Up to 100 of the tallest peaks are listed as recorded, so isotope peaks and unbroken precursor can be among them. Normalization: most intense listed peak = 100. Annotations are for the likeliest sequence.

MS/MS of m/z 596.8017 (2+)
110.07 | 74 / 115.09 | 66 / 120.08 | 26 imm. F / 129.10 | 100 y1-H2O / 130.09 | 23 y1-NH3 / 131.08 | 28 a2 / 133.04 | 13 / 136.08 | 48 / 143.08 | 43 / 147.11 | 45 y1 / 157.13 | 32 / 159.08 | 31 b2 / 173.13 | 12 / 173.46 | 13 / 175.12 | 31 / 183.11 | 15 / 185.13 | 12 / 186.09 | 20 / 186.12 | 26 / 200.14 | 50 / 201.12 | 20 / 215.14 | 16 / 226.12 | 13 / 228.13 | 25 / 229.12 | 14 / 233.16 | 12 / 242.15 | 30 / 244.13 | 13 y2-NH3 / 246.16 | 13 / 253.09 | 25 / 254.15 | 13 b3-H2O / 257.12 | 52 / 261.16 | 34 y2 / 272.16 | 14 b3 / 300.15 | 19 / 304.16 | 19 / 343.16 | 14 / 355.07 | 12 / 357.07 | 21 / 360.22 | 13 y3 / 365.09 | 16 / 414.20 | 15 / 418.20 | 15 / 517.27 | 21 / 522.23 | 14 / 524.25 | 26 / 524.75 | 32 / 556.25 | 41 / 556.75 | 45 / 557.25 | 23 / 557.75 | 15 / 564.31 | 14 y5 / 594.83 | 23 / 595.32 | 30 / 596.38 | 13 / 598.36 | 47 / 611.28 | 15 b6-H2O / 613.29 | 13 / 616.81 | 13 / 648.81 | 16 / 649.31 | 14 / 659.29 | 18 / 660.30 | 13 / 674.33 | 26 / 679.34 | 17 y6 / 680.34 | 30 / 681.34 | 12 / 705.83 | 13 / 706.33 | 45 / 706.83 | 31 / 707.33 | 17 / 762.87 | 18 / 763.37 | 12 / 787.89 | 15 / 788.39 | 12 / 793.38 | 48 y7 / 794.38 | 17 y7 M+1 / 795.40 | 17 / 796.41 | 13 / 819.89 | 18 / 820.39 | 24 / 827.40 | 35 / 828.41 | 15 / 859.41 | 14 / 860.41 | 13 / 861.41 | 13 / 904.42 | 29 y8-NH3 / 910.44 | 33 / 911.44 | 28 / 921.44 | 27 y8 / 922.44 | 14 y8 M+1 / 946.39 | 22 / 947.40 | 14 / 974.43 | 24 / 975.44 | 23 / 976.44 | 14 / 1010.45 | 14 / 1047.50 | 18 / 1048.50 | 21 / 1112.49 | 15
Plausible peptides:
  SALQNDGFVNK, 99%
Formula: C51H81N15O18 | Error: +0.4 ppm | Share of listed intensity explained: 22% | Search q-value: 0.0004 | Measured neutral mass: 1191.589 Da | Stretches of unproven order: S1-A2, G7-F8

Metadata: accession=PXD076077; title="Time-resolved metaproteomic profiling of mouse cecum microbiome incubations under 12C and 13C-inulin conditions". Protein digestion was performed with trypsin. Fragmentation by HCD; spectra measured on Orbitrap Fusion.